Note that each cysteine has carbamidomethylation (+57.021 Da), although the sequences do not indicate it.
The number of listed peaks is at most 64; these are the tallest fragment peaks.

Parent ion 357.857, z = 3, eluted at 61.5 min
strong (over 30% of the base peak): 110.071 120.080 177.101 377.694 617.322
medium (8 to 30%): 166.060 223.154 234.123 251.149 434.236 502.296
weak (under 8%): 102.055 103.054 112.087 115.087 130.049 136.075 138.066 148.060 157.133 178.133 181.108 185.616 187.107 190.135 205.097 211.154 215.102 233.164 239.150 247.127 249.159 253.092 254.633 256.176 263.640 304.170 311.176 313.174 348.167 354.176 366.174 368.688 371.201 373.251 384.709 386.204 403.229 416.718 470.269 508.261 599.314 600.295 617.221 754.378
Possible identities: {"GFLHDVRVE": "99%"}
Modifications: none
Elemental formula: C48H74N14O14
Bonds covered: 7 of 8
Protein: Pyruvate dehydrogenase E1 component subunit alpha (DASC09_014810, A0AAV5QHQ6)
Measured neutral mass: 1070.549 Da
Stretches of unproven order: G1-F2
Peak labels: {"E immonium": 102.06, "H immonium": 110.07, "R-NH3 immonium": 112.09, "F immonium": 120.08, "y1-H2O": 130.05, "y1": 148.06, "a2": 177.10, "DV-CO internal": 187.11, "b2": 205.10, "DV internal": 215.10, "LH-CO internal": 223.15, "y2": 247.13, "LH internal": 251.15, "HD internal": 253.09, "VR internal": 256.18, "LHD internal": 366.17, "y6-H2O++": 368.69, "DVR internal": 371.20, "y6++": 377.69, "y3-NH3": 386.20, "y3": 403.23, "y7++": 434.24, "DVRV internal": 470.27, "y4": 502.30, "HDVR internal": 508.26, "y5-H2O": 599.31, "y5-NH3": 600.30, "y5": 617.32, "y6": 754.38}

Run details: Species sampled: Saccharomycopsis capsularis. Sample conditions: strain: CBS7262; material: cells; time: vegetative growth, 3 days; medium: YPD agar. The protein sample was treated with trypsin for digestion. MS/MS on Q Exactive, fragmentation by HCD.